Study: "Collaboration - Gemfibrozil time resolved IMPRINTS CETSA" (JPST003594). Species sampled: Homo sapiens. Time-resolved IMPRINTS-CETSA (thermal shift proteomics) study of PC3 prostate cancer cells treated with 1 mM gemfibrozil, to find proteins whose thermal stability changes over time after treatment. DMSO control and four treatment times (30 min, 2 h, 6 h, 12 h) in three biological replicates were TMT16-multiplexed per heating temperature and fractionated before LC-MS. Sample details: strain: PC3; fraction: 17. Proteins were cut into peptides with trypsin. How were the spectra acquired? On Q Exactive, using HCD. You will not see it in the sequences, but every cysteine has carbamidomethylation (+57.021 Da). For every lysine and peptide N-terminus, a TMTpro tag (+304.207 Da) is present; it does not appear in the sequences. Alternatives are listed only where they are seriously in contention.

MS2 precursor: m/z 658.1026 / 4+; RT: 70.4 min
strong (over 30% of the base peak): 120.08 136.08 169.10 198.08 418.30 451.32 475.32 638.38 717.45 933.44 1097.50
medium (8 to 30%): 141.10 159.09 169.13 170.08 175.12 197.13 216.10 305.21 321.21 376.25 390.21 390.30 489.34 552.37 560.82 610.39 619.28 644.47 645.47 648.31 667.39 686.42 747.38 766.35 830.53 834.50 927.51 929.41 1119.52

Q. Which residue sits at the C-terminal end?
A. Arginine, written R.

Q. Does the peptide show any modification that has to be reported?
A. The answer is no.

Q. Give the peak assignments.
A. 175.12: y1 | 390.21: y3 | 619.28: y5 | 766.35: y6 | 929.41: y7 | 1097.50: y9 | 418.30: b1 | 475.32: b2 | 638.38: b3 | 834.50: b5 | 390.30: a1 | 610.39: a3 | 141.10: internal-PA-CO | 169.10: internal-PA | 169.13: internal-PV-CO | 197.13: internal-PV | 216.10: internal-TN | 120.08: F immonium | 136.08: Y immonium | 305.21: cleaved tag

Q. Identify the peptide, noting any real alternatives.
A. LGYPVTNAVITVPAYFNDSQR
Match confidence: 0.99
Alternative assignments: nothing close

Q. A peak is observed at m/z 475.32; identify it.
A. m/z: 475.32 | Ion: b2 | Description: the first 2 residues (LG), charge 1+

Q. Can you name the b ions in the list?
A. b1, b2, b3 and b5.

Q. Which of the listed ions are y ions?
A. y1, y3, y5, y6, y7 and y9.

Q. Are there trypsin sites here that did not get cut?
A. The peptide contains none.